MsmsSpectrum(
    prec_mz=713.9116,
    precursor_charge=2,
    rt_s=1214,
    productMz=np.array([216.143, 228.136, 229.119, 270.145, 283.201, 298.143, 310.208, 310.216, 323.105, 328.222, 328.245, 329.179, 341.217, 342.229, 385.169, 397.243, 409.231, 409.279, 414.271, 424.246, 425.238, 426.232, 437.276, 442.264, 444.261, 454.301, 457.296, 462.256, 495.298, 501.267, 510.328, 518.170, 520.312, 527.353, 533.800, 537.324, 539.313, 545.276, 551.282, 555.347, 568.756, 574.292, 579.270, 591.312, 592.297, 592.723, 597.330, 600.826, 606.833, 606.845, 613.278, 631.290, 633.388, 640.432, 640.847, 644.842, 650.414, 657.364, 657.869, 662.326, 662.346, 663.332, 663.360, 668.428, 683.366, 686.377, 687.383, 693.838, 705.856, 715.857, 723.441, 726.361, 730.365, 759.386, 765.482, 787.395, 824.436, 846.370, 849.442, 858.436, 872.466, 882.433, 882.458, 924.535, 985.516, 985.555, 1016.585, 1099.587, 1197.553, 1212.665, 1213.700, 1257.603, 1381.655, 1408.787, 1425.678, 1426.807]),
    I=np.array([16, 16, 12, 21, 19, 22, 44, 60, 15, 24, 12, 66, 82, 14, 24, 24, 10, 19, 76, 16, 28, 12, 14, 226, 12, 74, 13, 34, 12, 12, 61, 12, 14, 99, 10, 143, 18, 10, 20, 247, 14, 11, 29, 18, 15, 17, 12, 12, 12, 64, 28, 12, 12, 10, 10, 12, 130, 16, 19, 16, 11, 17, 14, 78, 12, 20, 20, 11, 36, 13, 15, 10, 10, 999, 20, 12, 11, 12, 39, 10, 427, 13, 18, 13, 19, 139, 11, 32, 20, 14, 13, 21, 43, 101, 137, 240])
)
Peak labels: y(4) at 462.256, y(6) at 662.326, y(7) at 759.386, y(8) at 872.466, y(9) at 985.555, y(10) at 1099.587, y(11) at 1212.665, y(11)++ at 606.845, y(12)++ at 657.364, b(3) at 328.222, b(4) at 442.264, b(5) at 555.347, b(6) at 668.428, b(7) at 765.482, b(3)-H2O at 310.216, b(4)-H2O at 424.246, b(4)-NH3 at 425.238, b(6)-H2O at 650.414, a(4) at 414.271, a(5) at 527.353, a(6) at 640.432, precursor at 1426.807, int TLN at 329.179, int LNI at 341.217, int PAES at 385.169, int LNII at 454.301, int PAESVE at 613.278, y(12)++ 13C at 657.869
Candidate: ITLNIIPAESVEK
Confidence: 0.50
Other candidates: ITLNLIPAESVEK, 0.50
Precursor neutral mass: 1425.809 Da

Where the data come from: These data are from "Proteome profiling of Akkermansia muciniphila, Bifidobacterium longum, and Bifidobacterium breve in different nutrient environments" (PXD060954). The sample under study is from Akkermansia muciniphila ATCC BAA-835. Recorded for this sample: strain: ATCC BAA-835; treatment: monoculture; medium: BHI base medium; material: cell pellet; time: 24 h. Proteolysis was carried out with trypsin. Acquisition was done on timsTOF Pro.